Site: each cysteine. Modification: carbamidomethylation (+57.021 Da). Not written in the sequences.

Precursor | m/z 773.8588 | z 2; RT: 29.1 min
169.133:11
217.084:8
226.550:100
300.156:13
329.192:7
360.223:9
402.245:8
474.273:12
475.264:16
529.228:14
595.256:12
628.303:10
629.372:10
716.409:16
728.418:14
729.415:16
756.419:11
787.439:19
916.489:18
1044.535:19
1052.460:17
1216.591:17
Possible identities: {"SENGDGAEASGVAGIGR": "confident, 99%"}
Calculated mass: 1545.7019 Da | Matched intensity: 31% | Bonds covered: 8 of 16 | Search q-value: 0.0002 | Source protein: Alpha-1,3-glucosyltransferase (FOMPIDRAFT_125376, S8EJJ2) | Residues: 539-555 | Precursor neutral mass: 1545.703 Da
Fragment ions: 402.245 is y4, 629.372 is y7, 716.409 is y8, 787.439 is y9, 916.489 is y10, 1044.535 is y12, 1216.591 is y14, 217.084 is b2

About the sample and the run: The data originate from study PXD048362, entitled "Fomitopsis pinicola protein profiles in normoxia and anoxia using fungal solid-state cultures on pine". The analysed material came from Fomitopsis pinicola. The digestion used trypsin. Instrument | Orbitrap Exploris 480.